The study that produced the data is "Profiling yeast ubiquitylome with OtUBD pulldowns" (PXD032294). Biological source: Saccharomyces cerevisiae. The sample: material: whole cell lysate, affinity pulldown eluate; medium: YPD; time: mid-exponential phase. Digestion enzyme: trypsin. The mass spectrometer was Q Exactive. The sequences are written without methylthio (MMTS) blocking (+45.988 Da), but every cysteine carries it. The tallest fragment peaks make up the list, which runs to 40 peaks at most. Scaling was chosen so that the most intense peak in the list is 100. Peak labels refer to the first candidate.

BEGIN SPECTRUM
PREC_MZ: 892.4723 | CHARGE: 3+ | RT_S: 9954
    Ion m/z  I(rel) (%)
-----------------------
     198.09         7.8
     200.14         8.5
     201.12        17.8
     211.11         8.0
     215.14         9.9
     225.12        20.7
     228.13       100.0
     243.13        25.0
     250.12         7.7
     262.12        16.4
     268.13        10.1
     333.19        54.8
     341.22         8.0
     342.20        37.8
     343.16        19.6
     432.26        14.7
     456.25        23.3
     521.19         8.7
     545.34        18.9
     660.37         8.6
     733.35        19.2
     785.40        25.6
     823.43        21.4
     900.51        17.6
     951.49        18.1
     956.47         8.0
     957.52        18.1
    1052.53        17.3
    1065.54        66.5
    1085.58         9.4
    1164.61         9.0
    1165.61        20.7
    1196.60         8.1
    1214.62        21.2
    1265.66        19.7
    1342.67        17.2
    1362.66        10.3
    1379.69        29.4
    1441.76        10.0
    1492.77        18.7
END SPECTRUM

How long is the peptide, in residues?
Peptide length = 23 residues.

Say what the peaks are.
333.19 is y2 +WK | 432.26 is y3 +V | 545.34 is y4 +L | 660.37 is y5 +D | 823.43 is y6 +Y | 951.49 is y7 +Q | 1065.54 is y8 +N | 1164.61 is y9 +V | 1265.66 is y10 +T | 1379.69 is y11 +N | 1492.77 is y12 +L | 228.13 is b2 +LN | 341.22 is b3 +I | 456.25 is b4 +D | 785.40 is b7 +LDT | 1362.66 is y11-NH3 | 211.11 is b2-NH3 | 1052.53 is b10-H2O | 1165.61 is b11-H2O | 200.14 is a2 | 201.12 is int. SI | 342.20 is int. IDL | 343.16 is int. NID

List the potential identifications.
#1 LNIDLDTPTSILNTVNQYDLVWK (very high, 99%)

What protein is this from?
Uncharacterized protein YMR160W (YMR160W, Q03823), residues 696 to 718.